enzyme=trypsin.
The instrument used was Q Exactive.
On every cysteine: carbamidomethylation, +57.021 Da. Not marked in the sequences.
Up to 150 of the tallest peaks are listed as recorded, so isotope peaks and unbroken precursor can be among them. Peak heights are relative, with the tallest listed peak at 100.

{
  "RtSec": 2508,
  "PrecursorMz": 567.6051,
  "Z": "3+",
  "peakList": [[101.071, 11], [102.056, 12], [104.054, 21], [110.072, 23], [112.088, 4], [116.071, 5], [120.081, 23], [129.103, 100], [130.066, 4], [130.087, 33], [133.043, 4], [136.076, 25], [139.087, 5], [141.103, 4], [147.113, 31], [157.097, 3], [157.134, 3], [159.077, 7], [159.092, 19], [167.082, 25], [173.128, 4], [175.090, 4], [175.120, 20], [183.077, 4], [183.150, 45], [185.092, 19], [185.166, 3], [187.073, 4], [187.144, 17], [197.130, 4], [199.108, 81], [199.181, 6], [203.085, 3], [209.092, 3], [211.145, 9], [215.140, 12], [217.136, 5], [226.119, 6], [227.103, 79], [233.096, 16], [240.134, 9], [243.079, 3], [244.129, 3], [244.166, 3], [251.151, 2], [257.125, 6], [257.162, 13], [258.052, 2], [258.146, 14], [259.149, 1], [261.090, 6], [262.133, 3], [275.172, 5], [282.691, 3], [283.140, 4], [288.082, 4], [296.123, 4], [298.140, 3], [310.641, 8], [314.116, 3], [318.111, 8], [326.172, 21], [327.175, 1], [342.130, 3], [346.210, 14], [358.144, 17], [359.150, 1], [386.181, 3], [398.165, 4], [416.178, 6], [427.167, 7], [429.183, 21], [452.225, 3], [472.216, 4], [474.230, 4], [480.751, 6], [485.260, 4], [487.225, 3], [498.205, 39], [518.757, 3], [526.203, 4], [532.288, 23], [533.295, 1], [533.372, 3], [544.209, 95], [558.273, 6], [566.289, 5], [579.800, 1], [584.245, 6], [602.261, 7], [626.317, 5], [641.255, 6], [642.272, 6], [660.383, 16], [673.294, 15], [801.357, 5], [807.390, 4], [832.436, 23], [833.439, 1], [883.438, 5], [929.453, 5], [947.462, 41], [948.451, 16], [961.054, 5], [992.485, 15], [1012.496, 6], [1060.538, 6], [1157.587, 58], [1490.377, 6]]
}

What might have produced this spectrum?
PEMADPIDGDKWAQK
Conf.: 99%

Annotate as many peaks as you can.
- y1, 147.113
- y2, 275.172
- y3, 346.210
- y4, 532.288
- y5, 660.383
- y7, 832.436
- y8, 947.462
- y8(2+), 474.230
- y9, 1060.538
- y10, 1157.587
- b2, 227.103
- b3, 358.144
- b4, 429.183
- b5, 544.209
- b6, 641.255
- y1-H2O, 129.103
- y1-NH3, 130.087
- y2-H2O, 257.162
- y2-NH3, 258.146
- y8-H2O, 929.453
- b2-H2O, 209.092
- b5-H2O, 526.203
- a2, 199.108
- internal AD-CO, 159.077
- internal MA-CO, 175.090
- internal PI-CO, 183.150
- internal AD, 187.073
- internal MA, 203.085
- internal PI, 211.145
- internal EM-CO, 233.096
- internal EM-H2O, 243.079
- internal DK, 244.129
- internal EM, 261.090
- internal DGD, 288.082
- internal MAD, 318.111
- internal DPI, 326.172
- internal WAQ, 386.181
- internal DGDK, 416.178
- internal PIDGDK, 626.317
- immonium Q, 101.071
- immonium E, 102.056
- immonium M, 104.054
- immonium W, 159.092
- y2-NH3 isotope, 259.149
- internal DPI isotope, 327.175
- b3 isotope, 359.150
- y4 isotope, 533.295
- y7 isotope, 833.439

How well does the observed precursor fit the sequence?
Calculation gives m/z 567.6031, hence an error of +3.5 ppm.

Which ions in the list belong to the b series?
b2, b3, b4, b5 and b6.

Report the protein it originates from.
Extracellular solute-binding protein (HMPREF9195_01649, A0AA87TEN7, Treponema medium), residues 274 to 288.

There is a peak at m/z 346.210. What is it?
The peak at m/z 346.210 is y3: the last 3 residues (AQK), charge 1+.